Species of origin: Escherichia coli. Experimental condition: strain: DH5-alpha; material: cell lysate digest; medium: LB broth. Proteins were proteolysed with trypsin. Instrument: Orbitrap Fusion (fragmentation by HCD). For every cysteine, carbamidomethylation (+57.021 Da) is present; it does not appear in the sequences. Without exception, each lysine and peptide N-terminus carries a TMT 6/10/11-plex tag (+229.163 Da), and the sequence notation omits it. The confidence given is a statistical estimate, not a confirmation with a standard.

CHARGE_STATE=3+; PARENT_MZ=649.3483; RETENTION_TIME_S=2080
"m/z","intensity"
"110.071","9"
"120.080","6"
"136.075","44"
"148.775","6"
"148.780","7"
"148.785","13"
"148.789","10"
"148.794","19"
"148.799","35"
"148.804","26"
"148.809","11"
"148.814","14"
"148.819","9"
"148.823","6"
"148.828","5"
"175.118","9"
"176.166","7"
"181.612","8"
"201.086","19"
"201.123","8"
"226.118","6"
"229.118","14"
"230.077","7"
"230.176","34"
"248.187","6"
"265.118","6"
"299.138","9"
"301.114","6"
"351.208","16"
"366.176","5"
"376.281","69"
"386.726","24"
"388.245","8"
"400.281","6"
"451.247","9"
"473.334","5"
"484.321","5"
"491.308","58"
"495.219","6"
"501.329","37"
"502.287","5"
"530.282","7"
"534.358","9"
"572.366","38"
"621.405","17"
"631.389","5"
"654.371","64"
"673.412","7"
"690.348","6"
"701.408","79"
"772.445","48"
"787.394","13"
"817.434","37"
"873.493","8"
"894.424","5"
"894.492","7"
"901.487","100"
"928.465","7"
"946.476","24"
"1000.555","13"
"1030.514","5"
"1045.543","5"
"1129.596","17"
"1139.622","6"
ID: SALAEAEVEYYDK
Estimated confidence: 99%
Could also be: nothing close
Mods: only the fixed ones
Intensity explained: 62%
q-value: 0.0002
Identified fragments: b7+ (901.487) | b5+ (701.408) | y1+ (376.281) | y3+ (654.371) | y2+ (491.308) | b6+ (772.445) | imm Y (136.075) | b4+ (572.366) | y4+ (817.434) | b3+ (501.329) | y5+ (946.476) | AE internal (201.086) | b9+ (1129.596) | EV internal (229.118) | b8+ (1000.555) | b2+ (388.245) | a7+ (873.493) | EV-CO internal (201.123) | a5+ (673.412) | y5-H2O+ (928.465) | y6+ (1045.543) | a3+ (473.334)